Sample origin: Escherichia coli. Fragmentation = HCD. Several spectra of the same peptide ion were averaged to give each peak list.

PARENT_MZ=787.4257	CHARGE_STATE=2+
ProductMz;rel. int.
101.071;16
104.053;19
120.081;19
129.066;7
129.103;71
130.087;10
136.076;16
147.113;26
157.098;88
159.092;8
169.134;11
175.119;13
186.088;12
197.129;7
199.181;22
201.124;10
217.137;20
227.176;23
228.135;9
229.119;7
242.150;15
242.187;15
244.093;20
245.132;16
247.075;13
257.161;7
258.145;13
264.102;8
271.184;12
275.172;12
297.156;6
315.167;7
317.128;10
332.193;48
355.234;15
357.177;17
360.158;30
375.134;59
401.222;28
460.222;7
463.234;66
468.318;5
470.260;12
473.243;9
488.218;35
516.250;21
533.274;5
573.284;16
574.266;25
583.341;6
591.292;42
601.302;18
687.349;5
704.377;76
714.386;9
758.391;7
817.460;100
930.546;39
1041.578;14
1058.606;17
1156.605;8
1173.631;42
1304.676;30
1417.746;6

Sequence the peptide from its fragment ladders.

The precursor's neutral mass is 1572.837 Da, given m/z 787.4257 and charge 2+.

y ladder (C-terminus first), start = water + proton (19.018):
y1 147.113: +128.095 = K
y2 275.172: +128.059 = Q
y3 332.193: +57.021 = G
y4 463.234: +131.041 = M
y5 591.292: +128.058 = Q
y6 704.377: +113.085 = L/I
y7 817.460: +113.083 = L/I
y8 930.546: +113.086 = L/I
y9 1058.606: +128.060 = Q
y10 1173.631: +115.025 = D
y11 1304.676: +131.045 = M
y12 1417.746: +113.070 = L/I
The whole peptide (MH+) lies 156.10 above the last y ion, matching a mass that would fit R, or G + V

The b-ion series, read from the N-terminus, with a start of 1.007 (one proton):
b 157.098: +156.091 = a mass that would fit R, or G + V
b 401.222: +244.124 = a mass that would fit F + P, or L/I + M
b 516.250: +115.028 = D

Reading, N- to C-terminus: <156.091>LMDQLLLQMGQK (unresolved stretches are given as masses). Leu and Ile weigh the same, so both are written L.

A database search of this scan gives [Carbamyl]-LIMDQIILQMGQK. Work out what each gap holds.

156.091 Da is [Carbamyl]-L, whose residues add up to 156.090.
Its calculated mass is 1572.837 Da, and the precursor gives 1572.837.

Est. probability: 99%
What each peak is: imm(Q) at 101.071, imm(M) at 104.053, a1 at 129.103, y1-NH3 at 130.087, y1 at 147.113, b1 at 157.098, internal GQ at 186.088, internal II-CO at 199.181, internal IM-CO at 217.137, internal II at 227.176, internal QI at 242.150, a2 at 242.187, internal DQ at 244.093, internal IM at 245.132, internal MD at 247.075, y2-H2O at 257.161, y2-NH3 at 258.145, y2 at 275.172, y3-NH3 at 315.167, internal QMG at 317.128, y3 at 332.193, internal QII at 355.234, internal DQI at 357.177, internal IMD at 360.158, internal MDQ at 375.134, b3 at 401.222, y4 at 463.234, internal QIIL at 468.318, internal DQII at 470.260, internal IMDQ at 488.218, b4 at 516.250, y5-NH3 at 574.266, y5 at 591.292, y6-NH3 at 687.349, y6 at 704.377, y7 at 817.460, y8 at 930.546, y9-NH3 at 1041.578, y9 at 1058.606, y10-NH3 at 1156.605, y10 at 1173.631, y11 at 1304.676, y12 at 1417.746